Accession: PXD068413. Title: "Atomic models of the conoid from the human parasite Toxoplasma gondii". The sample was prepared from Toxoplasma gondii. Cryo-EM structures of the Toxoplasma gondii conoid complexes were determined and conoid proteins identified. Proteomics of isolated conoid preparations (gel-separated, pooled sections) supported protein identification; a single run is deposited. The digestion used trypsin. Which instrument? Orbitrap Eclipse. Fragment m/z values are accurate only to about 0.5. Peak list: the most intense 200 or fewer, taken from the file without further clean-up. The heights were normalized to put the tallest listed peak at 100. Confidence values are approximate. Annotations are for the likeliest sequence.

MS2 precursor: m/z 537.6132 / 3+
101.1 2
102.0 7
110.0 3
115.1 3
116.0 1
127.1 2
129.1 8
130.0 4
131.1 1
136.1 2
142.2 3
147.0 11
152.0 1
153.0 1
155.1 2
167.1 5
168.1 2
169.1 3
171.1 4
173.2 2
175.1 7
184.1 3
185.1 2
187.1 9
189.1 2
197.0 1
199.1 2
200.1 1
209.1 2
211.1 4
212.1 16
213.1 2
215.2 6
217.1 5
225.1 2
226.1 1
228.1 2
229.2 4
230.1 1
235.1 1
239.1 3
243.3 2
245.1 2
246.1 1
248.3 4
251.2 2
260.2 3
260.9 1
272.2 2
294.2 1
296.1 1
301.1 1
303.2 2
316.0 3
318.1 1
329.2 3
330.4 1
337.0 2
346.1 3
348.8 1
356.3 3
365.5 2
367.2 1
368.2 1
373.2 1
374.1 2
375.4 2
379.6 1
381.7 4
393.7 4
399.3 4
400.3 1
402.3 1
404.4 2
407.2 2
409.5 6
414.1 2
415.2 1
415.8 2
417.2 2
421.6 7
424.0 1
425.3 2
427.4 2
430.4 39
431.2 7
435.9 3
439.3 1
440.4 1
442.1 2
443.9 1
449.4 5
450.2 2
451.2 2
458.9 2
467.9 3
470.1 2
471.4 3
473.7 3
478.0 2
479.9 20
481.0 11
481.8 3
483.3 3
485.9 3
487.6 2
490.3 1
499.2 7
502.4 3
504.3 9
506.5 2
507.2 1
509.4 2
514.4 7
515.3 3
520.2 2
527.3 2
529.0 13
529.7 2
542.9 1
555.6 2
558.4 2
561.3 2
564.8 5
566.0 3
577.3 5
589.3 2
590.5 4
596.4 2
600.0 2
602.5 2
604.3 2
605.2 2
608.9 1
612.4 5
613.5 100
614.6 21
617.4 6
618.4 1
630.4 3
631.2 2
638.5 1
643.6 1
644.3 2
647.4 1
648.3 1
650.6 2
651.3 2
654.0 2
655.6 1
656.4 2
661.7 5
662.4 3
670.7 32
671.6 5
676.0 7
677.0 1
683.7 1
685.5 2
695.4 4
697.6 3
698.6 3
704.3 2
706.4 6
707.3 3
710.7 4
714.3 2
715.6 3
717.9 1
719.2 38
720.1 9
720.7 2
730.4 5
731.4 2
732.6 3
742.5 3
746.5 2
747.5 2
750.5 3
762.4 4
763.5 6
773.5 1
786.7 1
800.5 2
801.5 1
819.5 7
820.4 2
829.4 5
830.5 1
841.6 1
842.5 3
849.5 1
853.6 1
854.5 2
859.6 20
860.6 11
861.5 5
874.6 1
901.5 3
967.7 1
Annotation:
* 187.1 = y3^2
* 502.4 = y4
* 630.4 = y5
* 613.5 = y10^2
* 479.9 = y12^3
* 483.3 = b5
* 147.0 = a2
* 670.7 = y11^2 or b12^2
* 719.2 = y12^2 or b13^2
What it could be: {"SSPNPTQLRQETPR": "99%"}
Mods: none
Chemical formula: C66H111N23O24
Calculated monoisotopic mass: 1609.8172 Da
From protein: NLI interacting factor family phosphatase (TGME49_202550, S8F348)
Residues: 1390-1403